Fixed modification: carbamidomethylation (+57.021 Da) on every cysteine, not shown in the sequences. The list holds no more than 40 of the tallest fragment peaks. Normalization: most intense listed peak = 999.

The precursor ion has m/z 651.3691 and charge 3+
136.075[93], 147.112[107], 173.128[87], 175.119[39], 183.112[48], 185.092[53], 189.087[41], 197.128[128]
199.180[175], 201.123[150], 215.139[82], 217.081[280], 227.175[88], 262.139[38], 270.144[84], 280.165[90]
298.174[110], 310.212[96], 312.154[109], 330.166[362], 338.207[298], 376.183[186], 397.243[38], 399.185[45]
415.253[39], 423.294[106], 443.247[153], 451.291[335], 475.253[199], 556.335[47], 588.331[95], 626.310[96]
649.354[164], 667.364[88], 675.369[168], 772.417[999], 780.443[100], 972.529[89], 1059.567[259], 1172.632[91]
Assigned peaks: 147.11 [y1]; 262.14 [y2]; 376.18 [y3]; 475.25 [y4]; 588.33 [y5]; 675.37 [y6]; 772.42 [y7]; 972.53 [y9]; 1059.57 [y10]; 1172.63 [y11]; 338.21 [b3]; 451.29 [b4]; 667.36 [b6]; 780.44 [b7]; 649.35 [b6-H2O]; 197.13 [a2]; 310.21 [a3]; 423.29 [a4]; 173.13 [internal IS-CO]; 183.11 [internal IS-H2O]; 185.09 [internal PS]; 189.09 [internal SE-CO]; 199.18 [internal II-CO]; 201.12 [internal IS]; 217.08 [internal SE]; 227.18 [internal II]; 280.17 [internal SLP-H2O]; 298.17 [internal SLP]; 312.15 [internal ISE-H2O]; 330.17 [internal ISE]; 397.24 [internal PSIV]; 443.25 [internal IISE]; 626.31 [internal PSIVND]
Shortlist:
#1 [Gln->pyro-Glu]-QIIISEIISSLPSIVNDK, probability 99%
Calculated mass: 1951.0878 Da
Share of listed intensity explained: 93%
Bonds covered: 13 of 17
Organism: Homo sapiens
Stretches of unproven order: Q1-I3, S5-E6, S10-L11

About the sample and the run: The sample was sourced from Homo sapiens. Experimental condition: material: cell line; strain: JHOS2. The protease here was trypsin. The spectra were recorded with HCD fragmentation.